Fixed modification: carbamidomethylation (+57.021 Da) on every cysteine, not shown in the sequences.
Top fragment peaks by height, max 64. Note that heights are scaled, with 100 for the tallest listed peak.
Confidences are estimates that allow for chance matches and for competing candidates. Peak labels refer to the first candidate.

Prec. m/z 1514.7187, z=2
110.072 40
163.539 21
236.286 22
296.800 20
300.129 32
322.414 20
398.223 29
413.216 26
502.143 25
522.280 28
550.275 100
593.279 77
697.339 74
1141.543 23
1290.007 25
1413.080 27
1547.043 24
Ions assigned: Imm-H (110.07), b2 (300.13), b3 (413.22), a4 (522.28), b4 (550.28), y5 (593.28), b5 (697.34)
Assignment: [Carbamyl]-QQLHFISSYLPAFQNDFENLSTEEK
Chance of being right: 0.40
Lower-ranked matches: none in contention
Neutral mass: 3027.423 Da

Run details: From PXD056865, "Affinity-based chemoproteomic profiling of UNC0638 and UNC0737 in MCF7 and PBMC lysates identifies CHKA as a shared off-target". organism=Homo sapiens. Sample conditions: strain: MCF7; material: whole cell lysate; extract: affinity pull-down on immobilised UNC0965 (biotinylated UNC0638). The protease here was trypsin. Acquisition was done on Q Exactive. Where isotope peaks gave a fragment's charge, it was converted to its singly charged m/z.